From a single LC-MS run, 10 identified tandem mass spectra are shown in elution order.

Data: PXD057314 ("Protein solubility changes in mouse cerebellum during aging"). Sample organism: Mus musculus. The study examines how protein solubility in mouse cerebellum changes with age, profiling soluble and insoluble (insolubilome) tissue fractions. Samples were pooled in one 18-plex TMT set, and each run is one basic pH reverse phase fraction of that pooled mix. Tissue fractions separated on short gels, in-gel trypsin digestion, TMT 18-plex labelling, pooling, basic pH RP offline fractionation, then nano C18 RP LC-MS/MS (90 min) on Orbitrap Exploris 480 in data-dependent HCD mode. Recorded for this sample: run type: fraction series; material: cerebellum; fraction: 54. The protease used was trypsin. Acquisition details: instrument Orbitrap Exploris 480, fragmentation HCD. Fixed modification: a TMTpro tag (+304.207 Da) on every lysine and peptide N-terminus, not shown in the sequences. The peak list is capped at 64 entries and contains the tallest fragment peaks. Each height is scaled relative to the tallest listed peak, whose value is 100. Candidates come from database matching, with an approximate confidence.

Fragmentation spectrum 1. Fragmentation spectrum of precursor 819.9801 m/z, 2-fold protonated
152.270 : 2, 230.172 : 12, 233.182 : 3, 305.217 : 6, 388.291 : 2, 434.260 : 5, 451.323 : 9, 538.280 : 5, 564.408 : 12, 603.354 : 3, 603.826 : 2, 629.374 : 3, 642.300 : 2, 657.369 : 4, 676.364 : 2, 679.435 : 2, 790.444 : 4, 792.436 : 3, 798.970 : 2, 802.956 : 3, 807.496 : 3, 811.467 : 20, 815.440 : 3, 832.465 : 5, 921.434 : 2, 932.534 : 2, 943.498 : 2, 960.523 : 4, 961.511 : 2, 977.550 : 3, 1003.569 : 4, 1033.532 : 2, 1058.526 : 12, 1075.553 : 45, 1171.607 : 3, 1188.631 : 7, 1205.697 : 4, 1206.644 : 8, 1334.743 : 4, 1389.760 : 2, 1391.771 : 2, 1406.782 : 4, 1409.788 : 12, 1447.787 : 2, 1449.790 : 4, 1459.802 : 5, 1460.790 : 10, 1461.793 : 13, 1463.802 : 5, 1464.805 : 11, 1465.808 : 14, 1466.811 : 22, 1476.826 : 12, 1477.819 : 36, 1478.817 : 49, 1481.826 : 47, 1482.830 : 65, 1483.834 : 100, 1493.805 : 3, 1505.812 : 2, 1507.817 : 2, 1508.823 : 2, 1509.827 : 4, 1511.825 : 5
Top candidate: EQNRQDIK (prob. 0.99)
Annotation: cleaved tag (305.217) | b1 (434.260) | y1 (451.323) | b6^2 (538.280) | y2 (564.408) | y7^2 (603.354) | b3 (676.364) | y3 (679.435) | y4 (807.496) | prec-NH3^2 (811.467) | b4-NH3 (815.440) | b4 (832.465) | a5 (932.534) | b5-NH3 (943.498) | b5 (960.523) | b6-NH3 (1058.526) | b6 (1075.553) | b7-NH3 (1171.607) | b7 (1188.631) | y7 (1205.697)

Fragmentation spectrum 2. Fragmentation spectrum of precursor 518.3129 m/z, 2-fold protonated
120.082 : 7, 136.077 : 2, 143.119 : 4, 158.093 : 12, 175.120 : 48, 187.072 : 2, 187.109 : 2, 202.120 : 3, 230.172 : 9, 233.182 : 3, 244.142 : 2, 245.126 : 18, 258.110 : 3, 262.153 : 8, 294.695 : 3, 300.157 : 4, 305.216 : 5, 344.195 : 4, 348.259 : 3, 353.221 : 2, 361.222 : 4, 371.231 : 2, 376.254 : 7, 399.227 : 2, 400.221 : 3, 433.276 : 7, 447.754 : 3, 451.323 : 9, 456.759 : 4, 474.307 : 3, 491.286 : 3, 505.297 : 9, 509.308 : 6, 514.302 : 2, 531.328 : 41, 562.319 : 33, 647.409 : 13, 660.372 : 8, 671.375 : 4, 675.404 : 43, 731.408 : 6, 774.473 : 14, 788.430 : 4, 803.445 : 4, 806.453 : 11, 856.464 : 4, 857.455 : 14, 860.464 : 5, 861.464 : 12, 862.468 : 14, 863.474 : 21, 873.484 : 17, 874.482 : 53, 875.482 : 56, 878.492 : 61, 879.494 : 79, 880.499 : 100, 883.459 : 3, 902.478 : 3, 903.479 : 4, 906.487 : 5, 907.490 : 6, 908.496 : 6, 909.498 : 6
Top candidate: AEGLVSR (prob. 0.99)
Annotation: y1-NH3 (158.093) | y1 (175.120) | y2-H2O (244.142) | y2-NH3 (245.126) | y2 (262.153) | internal EGL (300.157) | cleaved tag (305.216) | y3-NH3 (344.195) | a1 (348.259) | y3 (361.222) | b1 (376.254) | internal EGLV (399.227) | y4 (474.307) | b2 (505.297) | prec-H2O^2 (509.308) | y5-NH3 (514.302) | y5 (531.328) | b3 (562.319) | a4 (647.409) | y6 (660.372) | b4 (675.404) | b5 (774.473)

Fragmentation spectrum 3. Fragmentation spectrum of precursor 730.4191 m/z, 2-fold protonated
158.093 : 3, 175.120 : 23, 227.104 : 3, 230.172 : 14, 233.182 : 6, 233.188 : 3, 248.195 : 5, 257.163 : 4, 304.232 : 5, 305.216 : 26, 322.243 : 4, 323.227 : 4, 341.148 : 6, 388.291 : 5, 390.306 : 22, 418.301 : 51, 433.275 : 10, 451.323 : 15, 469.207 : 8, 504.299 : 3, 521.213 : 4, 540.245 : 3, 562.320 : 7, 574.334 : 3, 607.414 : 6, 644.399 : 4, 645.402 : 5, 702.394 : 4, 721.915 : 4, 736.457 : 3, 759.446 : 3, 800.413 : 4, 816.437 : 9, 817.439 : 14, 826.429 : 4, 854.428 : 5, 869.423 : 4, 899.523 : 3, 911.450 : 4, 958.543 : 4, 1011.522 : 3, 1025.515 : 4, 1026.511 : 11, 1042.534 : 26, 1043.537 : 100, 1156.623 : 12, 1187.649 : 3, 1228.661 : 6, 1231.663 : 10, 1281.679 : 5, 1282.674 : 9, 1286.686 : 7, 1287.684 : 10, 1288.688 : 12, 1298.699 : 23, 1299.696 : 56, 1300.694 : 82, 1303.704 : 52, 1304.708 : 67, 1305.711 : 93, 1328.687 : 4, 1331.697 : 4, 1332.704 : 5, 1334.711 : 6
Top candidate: LPENQATQVR (prob. 0.99)
Annotation: y1-NH3 (158.093) | y1 (175.120) | y2-NH3 (257.163) | cleaved tag (305.216) | a1 (390.306) | b1 (418.301) | y5 (574.334) | b3 (644.399) | y6 (702.394) | y7 (816.437) | y9-NH3 (1025.515) | y9 (1042.534)

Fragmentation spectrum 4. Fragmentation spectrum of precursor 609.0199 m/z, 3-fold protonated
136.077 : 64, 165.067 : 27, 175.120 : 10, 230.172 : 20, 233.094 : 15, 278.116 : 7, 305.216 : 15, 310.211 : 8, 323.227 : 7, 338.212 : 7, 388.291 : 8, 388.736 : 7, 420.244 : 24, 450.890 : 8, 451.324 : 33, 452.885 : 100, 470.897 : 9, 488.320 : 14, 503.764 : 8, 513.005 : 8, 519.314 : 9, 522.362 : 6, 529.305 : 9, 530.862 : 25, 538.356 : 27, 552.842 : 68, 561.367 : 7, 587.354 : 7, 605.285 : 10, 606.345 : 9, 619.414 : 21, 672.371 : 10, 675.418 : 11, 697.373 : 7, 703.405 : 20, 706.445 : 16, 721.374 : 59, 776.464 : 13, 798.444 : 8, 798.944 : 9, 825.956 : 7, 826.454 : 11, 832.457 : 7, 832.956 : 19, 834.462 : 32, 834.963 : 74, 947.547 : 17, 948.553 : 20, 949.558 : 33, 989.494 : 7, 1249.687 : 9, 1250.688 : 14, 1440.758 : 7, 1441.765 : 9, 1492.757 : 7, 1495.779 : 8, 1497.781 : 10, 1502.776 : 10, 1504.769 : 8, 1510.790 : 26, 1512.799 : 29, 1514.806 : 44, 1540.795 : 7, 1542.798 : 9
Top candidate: DVSDERLSPAK (prob. 0.99)
Annotation: cleaved tag (305.216) | y3^2 (310.211) | b1 (420.244) | y1 (451.324) | y6^2 (488.320) | b6^2 (503.764) | b2 (519.314) | y2 (522.362) | y7^2 (552.842) | b3 (606.345) | y3 (619.414) | y10^2 (703.405) | y4 (706.445) | b4 (721.374) | b6-NH3 (989.494)

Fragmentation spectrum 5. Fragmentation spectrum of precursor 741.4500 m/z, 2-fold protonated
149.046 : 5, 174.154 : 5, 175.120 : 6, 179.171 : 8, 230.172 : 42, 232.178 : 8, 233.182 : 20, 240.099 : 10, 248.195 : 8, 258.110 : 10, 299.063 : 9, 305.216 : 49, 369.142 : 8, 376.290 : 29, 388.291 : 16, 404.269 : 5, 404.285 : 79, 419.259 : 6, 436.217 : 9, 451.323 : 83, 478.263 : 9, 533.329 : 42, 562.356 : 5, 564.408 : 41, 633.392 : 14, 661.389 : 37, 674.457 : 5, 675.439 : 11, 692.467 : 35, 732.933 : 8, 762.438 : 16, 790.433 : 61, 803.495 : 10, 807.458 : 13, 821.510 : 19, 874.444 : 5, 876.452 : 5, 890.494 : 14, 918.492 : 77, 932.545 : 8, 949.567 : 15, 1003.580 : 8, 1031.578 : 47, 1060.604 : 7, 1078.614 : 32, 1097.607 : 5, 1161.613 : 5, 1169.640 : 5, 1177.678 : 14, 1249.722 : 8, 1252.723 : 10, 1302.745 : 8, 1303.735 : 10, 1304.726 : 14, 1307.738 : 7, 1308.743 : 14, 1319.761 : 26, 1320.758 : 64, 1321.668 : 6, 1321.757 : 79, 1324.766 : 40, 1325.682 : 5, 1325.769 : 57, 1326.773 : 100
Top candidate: VEQEQIK (prob. 0.99)
Annotation: internal EQ-H2O (240.099) | internal EQ (258.110) | cleaved tag (305.216) | a1 (376.290) | b1 (404.285) | y1 (451.323) | b2 (533.329) | y2 (564.408) | a3 (633.392) | b3 (661.389) | y3-H2O (674.457) | y3-NH3 (675.439) | y3 (692.467) | prec-NH3^2 (732.933) | a4 (762.438) | b4 (790.433) | y4-H2O (803.495) | y4 (821.510) | a5 (890.494) | b5 (918.492) | y5-NH3 (932.545) | y5 (949.567) | a6 (1003.580) | b6 (1031.578) | y6-H2O (1060.604) | y6 (1078.614)

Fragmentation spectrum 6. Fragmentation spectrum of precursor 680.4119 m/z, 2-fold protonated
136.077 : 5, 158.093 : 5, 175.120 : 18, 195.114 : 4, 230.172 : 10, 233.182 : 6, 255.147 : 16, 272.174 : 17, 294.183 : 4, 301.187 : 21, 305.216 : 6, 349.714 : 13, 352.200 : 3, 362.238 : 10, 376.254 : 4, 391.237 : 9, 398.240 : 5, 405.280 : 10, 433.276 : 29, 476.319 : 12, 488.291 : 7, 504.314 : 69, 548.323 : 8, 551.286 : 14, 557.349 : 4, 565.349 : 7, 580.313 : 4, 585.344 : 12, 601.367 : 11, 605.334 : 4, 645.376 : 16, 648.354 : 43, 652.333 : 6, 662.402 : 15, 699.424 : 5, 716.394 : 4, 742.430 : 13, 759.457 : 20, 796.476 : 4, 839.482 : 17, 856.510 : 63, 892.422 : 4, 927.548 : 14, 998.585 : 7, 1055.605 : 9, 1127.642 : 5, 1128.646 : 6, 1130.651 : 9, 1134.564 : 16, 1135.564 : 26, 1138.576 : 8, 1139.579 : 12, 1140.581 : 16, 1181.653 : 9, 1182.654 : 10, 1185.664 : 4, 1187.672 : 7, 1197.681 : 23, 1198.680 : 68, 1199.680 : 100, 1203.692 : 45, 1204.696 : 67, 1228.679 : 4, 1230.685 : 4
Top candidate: GAAPPPPPVPR (prob. 0.99)
Annotation: y1-NH3 (158.093) | y1 (175.120) | y2-NH3 (255.147) | y2 (272.174) | internal PPV (294.183) | cleaved tag (305.216) | b1 (362.238) | internal PPPV (391.237) | a2 (405.280) | b2 (433.276) | a3 (476.319) | internal PPPPV (488.291) | b3 (504.314) | y5-NH3 (548.323) | y5 (565.349) | internal PPPPPV (585.344) | b4 (601.367) | y6-NH3 (645.376) | y6 (662.402) | y7-NH3 (742.430) | y7 (759.457) | y8-NH3 (839.482) | y8 (856.510) | y9 (927.548) | y10 (998.585)

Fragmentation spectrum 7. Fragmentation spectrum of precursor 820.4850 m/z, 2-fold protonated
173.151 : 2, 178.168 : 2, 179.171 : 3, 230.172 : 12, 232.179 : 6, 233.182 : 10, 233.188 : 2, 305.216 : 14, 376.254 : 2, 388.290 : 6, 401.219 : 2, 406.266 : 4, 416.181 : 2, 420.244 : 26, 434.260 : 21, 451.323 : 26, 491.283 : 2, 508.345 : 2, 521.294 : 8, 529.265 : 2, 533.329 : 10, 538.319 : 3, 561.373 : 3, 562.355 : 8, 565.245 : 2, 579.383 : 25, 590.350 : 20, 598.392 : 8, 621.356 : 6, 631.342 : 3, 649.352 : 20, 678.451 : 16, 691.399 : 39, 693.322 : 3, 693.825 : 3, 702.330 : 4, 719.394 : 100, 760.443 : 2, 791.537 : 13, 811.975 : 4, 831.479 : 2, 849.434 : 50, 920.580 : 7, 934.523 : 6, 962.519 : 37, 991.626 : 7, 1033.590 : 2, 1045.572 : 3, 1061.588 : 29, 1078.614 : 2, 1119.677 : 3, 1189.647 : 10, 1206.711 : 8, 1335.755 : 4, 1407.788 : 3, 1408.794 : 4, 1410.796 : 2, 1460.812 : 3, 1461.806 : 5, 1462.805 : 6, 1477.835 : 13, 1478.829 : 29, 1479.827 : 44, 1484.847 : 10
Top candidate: ESQAELVQK (prob. 0.99)
Annotation: cleaved tag (305.216) | a1 (406.266) | internal SQAE (416.181) | b1 (434.260) | y1 (451.323) | b2 (521.294) | y2-H2O (561.373) | y2-NH3 (562.355) | y2 (579.383) | a3 (621.356) | b3-H2O (631.342) | b3 (649.352) | y3 (678.451) | y4 (791.537) | prec-NH3^2 (811.975) | b5 (849.434) | y5 (920.580) | a6 (934.523) | b6 (962.519) | y6 (991.626) | a7 (1033.590) | b7 (1061.588) | y7 (1119.677) | b8 (1189.647) | y8 (1206.711)

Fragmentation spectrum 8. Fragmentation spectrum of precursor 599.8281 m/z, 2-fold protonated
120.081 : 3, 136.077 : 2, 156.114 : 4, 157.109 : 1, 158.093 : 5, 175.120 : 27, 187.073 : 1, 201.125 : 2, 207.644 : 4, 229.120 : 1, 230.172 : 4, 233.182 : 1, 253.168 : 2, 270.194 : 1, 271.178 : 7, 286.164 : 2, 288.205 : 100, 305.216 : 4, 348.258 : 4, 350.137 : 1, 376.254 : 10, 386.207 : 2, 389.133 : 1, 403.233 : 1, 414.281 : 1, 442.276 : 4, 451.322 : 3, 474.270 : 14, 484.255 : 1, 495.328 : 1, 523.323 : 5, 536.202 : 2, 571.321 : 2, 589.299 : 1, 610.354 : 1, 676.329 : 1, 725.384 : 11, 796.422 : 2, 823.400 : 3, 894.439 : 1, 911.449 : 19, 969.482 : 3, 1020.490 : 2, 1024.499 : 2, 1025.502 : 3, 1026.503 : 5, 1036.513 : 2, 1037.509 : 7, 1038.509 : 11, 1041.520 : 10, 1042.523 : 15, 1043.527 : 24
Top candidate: AFSDADLR (prob. 0.99)
Annotation: imm. F (120.081) | y1-H2O (157.109) | y1-NH3 (158.093) | y1 (175.120) | internal DA (187.073) | internal DL-CO (201.125) | internal DL (229.120) | y2-H2O (270.194) | y2-NH3 (271.178) | y2 (288.205) | cleaved tag (305.216) | a1 (348.258) | internal FSD (350.137) | b1 (376.254) | y3-NH3 (386.207) | internal SDAD (389.133) | y3 (403.233) | y4 (474.270) | a2 (495.328) | b2 (523.323) | y5 (589.299) | b3 (610.354) | y6 (676.329) | b4 (725.384) | b5 (796.422) | y7 (823.400) | b6 (911.449)

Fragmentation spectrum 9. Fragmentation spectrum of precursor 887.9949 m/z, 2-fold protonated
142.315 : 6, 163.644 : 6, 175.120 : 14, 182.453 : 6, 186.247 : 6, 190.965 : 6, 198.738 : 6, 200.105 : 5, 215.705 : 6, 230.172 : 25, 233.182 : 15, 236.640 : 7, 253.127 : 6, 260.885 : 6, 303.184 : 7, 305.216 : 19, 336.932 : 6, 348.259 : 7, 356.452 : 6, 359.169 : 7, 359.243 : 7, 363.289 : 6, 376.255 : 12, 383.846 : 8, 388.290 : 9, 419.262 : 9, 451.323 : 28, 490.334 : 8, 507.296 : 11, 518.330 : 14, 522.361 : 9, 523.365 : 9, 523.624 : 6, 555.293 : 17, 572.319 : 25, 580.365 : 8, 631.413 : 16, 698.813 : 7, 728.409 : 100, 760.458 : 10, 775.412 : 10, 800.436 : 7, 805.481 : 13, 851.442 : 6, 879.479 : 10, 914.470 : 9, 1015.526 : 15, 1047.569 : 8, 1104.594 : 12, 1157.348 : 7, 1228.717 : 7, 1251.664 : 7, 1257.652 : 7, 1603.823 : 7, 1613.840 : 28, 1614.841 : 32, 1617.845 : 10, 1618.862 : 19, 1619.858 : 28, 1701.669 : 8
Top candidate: NVLETADGVPVNSR (prob. 0.99)
Annotation: y1 (175.120) | cleaved tag (305.216) | y3-NH3 (359.169) | b1 (419.262) | a2 (490.334) | b2 (518.330) | y5-NH3 (555.293) | y5 (572.319) | b3 (631.413) | y7 (728.409) | b4 (760.458) | prec-NH3^2 (879.479) | y9 (914.470) | y10 (1015.526) | b7 (1047.569) | b8 (1104.594) | y12 (1257.652)

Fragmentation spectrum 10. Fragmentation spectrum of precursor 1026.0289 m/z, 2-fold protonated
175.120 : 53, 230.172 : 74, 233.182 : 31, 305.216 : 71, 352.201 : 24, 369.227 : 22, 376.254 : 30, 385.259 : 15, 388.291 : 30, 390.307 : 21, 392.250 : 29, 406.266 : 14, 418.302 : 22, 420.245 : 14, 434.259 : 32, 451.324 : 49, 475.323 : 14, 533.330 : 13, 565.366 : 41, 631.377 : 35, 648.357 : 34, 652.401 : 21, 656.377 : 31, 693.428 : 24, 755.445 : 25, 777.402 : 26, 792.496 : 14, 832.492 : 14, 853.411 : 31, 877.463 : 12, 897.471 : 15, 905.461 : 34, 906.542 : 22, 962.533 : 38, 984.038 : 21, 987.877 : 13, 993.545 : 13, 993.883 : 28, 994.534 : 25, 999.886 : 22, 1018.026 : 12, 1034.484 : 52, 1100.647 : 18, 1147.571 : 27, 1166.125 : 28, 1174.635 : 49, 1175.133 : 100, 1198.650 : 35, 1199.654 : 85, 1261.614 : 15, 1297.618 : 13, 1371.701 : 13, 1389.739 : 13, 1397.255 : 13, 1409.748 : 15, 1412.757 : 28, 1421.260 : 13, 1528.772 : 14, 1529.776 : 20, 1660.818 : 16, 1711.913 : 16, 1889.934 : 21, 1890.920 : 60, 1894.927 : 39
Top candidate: SMGTGDSAGVEVPSSPLR (prob. 0.90)
Annotation: y1 (175.120) | cleaved tag (305.216) | y3 (385.259) | b1 (392.250) | y6 (656.377) | y7 (755.445) | b6 (853.411) | y12 (1198.650) | y16 (1528.772) | y16 M+1 (1529.776)